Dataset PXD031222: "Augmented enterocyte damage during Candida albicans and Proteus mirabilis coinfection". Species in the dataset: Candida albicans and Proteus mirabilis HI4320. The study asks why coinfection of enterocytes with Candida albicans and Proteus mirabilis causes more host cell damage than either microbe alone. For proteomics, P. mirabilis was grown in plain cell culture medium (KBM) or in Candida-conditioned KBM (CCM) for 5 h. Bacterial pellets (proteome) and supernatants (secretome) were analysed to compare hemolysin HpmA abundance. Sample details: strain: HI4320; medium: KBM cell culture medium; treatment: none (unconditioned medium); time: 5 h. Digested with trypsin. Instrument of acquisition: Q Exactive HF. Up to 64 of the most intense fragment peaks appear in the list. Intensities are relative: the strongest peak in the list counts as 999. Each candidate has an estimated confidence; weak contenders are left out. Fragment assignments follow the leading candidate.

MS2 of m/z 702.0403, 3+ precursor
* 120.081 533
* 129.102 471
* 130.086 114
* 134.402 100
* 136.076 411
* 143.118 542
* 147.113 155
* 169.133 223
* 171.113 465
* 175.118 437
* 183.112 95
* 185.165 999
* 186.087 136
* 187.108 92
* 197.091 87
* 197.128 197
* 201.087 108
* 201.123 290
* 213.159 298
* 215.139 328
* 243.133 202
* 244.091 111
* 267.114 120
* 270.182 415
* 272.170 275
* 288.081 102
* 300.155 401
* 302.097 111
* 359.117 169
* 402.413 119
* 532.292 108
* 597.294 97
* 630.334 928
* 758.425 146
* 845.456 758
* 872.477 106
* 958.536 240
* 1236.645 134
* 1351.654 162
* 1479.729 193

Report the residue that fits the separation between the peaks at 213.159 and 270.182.
For a gap of 57.023, the match is glycine (G), with residue mass 57.021.

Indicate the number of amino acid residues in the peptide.
It contains 19 residues.

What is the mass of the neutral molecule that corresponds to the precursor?
2103.099 Da, the result of (m/z minus 1.00728) times 3.

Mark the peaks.
y1 = 175.118, y2 = 272.170, y5 = 630.334, y6 = 758.425, y7 = 845.456, y8 = 958.536, y10 = 1236.645, y11 = 1351.654, y13 = 1479.729, b2 = 213.159, b3 = 270.182, a2 = 185.165, int(GL-CO) = 143.118, int(GL) = 171.113, int(IS-H2O) = 183.112, int(IS) = 201.123, int(LE-CO) = 215.139, int(LE) = 243.133, int(GAD) = 244.091, int(GLE) = 300.155, int(ADD) = 302.097, int(GADD) = 359.117, F immonium = 120.081, Y immonium = 136.076

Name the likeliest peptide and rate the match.
IVGLEIGADDYISKPFNPR
ID confidence: very strong, 99%

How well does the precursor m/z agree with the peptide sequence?
Taking 702.0406 as the calculated m/z, the error equals -0.5 ppm.

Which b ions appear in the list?
b2 and b3.

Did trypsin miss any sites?
No missed sites.

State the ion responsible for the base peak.
m/z 185.165, ion a2, the first 2 residues (IV), charge 1+, minus CO.